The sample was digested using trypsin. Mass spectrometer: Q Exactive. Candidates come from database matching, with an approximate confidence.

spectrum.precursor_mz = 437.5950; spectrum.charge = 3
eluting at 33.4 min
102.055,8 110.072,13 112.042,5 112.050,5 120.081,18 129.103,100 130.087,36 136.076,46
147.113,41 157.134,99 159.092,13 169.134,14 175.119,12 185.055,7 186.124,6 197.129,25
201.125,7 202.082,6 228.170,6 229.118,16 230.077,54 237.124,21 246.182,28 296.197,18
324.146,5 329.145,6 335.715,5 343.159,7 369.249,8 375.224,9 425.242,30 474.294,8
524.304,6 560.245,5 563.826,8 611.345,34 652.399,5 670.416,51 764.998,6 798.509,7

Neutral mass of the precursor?
1309.763 Da, i.e. (m/z − 1.00728) × 3.

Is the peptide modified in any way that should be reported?
None to report.

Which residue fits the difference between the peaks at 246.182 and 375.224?
That is a gap of 129.042, so it matches glutamate (E) (residue mass 129.043).

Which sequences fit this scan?
1. ALDNVKPVVEVK	secure

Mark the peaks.
129.10 y_1-H2O | 157.13 a_2 | 670.42 y_6 | 147.11 y_1 | 130.09 y_1-NH3 | 425.24 internal PVVE | 246.18 y_2 | 296.20 internal PVV | 375.22 y_3 | 102.06 E immonium | 563.83 y_10(2+) | 474.29 y_4 | 343.16 internal LDN | 798.51 y_7 | 329.15 internal DNV | 228.17 y_2-H2O | 652.40 y_6-H2O | 335.72 y_6(2+)

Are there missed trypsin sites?
The peptide contains none.

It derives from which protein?
Small ribosomal subunit protein uS7 (rpsG, S6A1W2, Treponema pedis), residues 65 to 76.

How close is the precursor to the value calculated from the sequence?
Using the theoretical m/z of 437.5941, one obtains an error of +2.0 ppm.